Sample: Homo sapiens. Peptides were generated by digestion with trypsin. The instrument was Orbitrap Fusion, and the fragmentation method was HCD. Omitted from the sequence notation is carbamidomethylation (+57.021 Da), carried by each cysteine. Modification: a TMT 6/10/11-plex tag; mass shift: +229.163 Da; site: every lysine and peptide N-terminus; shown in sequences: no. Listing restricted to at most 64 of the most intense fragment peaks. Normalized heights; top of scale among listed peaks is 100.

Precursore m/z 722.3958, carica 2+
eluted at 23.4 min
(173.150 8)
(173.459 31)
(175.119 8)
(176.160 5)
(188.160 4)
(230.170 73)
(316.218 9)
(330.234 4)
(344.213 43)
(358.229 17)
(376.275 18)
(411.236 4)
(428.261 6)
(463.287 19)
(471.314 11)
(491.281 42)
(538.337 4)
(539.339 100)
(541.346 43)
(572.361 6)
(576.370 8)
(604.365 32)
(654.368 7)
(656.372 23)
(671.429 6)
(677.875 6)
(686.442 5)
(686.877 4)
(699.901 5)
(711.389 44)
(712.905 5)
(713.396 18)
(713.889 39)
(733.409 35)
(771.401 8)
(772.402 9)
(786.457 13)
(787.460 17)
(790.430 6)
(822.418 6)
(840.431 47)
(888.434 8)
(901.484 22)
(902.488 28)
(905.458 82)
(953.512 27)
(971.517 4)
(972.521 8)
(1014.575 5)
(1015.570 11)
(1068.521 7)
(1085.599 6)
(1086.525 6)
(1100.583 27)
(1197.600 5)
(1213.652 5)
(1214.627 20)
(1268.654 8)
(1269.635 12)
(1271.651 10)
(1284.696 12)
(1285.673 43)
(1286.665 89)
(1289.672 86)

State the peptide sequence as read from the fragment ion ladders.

The precursor m/z of 722.3958 at charge 2+ translates to a neutral mass of 1442.777 Da.

Stepping through the y ions from the C-terminus, beginning from water plus a proton (19.018):
y1 376.275: +357.257 = K(+229.16)
y2 539.339: +163.064 = Y
y3 654.368: +115.029 = D
y4 711.389: +57.021 = G
y5 840.431: +129.042 = E
y6 953.512: +113.081 = L/I
y7 1100.583: +147.071 = F
Gap from the last y ion to MH+: 343.20 = N with the terminal +229.16

With a proton (1.007) as the starting point, the b ladder from the N-terminus reads:
b1 344.213: +343.206 = N with the terminal +229.16
b2 491.281: +147.068 = F
b3 604.365: +113.084 = L/I
b4 733.409: +129.044 = E
b5 790.430: +57.021 = G
b6 905.458: +115.028 = D
b7 1068.521: +163.063 = Y
Delta (MH+ - H2O - last b): 357.25 = K(+229.16)

The peptide NFIEGDYK is the match, with a theoretical mass of 1442.781 Da. These steps cannot tell L from I.

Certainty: 0.99
Annotation: 230.170 intact tag, 316.218 a1, 344.213 b1, 376.275 y1, 463.287 a2, 491.281 b2, 539.339 y2, 576.370 a3, 604.365 b3, 654.368 y3, 711.389 y4, 713.396 precursor-H2O²⁺, 713.889 precursor-NH3²⁺, 733.409 b4, 790.430 b5, 822.418 y5-H2O, 840.431 y5, 888.434 b6-NH3, 905.458 b6, 953.512 y6, 1068.521 b7, 1100.583 y7